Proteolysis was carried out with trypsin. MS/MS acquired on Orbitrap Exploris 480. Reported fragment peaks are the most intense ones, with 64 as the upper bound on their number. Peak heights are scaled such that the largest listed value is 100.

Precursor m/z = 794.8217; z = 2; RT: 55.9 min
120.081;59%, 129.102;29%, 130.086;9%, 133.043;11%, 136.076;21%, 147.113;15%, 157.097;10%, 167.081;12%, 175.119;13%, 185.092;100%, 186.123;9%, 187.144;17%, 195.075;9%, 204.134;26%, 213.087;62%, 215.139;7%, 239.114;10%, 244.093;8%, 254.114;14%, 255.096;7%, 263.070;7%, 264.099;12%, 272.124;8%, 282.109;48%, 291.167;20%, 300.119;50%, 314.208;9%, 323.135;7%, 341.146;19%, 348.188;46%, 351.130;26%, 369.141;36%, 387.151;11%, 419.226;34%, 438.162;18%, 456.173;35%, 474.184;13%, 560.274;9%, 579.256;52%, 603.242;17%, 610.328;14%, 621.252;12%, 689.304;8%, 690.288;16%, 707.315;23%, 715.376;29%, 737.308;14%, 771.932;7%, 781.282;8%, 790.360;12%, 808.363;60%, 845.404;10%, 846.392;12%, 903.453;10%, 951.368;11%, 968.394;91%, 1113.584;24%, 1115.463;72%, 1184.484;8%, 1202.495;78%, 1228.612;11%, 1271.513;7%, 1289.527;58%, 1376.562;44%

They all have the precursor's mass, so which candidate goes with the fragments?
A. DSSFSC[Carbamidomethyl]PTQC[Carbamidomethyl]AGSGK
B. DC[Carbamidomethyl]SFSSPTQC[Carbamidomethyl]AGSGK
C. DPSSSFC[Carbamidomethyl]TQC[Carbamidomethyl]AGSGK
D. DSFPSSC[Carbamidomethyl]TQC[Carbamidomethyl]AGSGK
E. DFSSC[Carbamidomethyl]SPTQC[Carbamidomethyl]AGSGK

C, that is, DPSSSFC[Carbamidomethyl]TQC[Carbamidomethyl]AGSGK.

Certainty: 99%
Peak assignments:
imm(F) 120.08
y1-H2O 129.10
y1-NH3 130.09
imm(C(cam)) 133.04
y1 147.11
a2 185.09
y2-H2O 186.12
b2-H2O 195.08
y2 204.13
b2 213.09
a3 272.12
b3-H2O 282.11
y3 291.17
b3 300.12
y4 348.19
b4-H2O 369.14
b4 387.15
y5 419.23
b5-H2O 456.17
b5 474.18
y6 579.26
b6-H2O 603.24
b6 621.25
y7-H2O 689.30
y7-NH3 690.29
y7 707.32
y14(2+) 737.31
b7 781.28
y8 808.36
y9-NH3 951.37
y9 968.39
y10 1115.46
y11-H2O 1184.48
y11 1202.50
y12-H2O 1271.51
y12 1289.53
y13 1376.56